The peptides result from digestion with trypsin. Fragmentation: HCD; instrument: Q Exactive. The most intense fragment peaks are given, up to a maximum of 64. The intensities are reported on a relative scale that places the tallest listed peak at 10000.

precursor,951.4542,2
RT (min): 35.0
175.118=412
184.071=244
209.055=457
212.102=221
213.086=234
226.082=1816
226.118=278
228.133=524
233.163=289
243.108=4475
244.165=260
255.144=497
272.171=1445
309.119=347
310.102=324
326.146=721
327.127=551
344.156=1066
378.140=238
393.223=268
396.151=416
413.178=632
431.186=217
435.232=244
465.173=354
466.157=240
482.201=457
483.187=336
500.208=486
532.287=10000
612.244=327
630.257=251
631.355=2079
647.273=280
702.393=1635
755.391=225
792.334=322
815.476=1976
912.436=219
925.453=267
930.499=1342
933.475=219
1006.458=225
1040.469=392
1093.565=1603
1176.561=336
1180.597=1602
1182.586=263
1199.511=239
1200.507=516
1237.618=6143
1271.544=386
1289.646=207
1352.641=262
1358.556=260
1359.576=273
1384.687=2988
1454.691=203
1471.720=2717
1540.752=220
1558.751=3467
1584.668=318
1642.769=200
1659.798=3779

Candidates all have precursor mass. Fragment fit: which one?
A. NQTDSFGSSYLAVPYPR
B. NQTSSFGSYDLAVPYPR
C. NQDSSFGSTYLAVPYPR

It's B: NQTSSFGSYDLAVPYPR.

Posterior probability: 99%
Peak labels:
| m/z | ion |
|---|---|
| 175.118 | y1 |
| 226.082 | b2-NH3 |
| 243.108 | b2 |
| 255.144 | y2-NH3 |
| 272.171 | y2 |
| 326.146 | b3-H2O |
| 327.127 | b3-NH3 |
| 344.156 | b3 |
| 413.178 | b4-H2O |
| 431.186 | b4 |
| 435.232 | y3 |
| 500.208 | b5-H2O |
| 532.287 | y4 |
| 631.355 | y5 |
| 647.273 | b6-H2O |
| 702.393 | y6 |
| 815.476 | y7 |
| 930.499 | y8 |
| 1093.565 | y9 |
| 1180.597 | y10 |
| 1200.507 | b11 |
| 1237.618 | y11 |
| 1271.544 | b12 |
| 1384.687 | y12 |
| 1454.691 | y13-NH3 |
| 1471.720 | y13 |
| 1540.752 | y14-H2O |
| 1558.751 | y14 |
| 1642.769 | y15-NH3 |
| 1659.798 | y15 |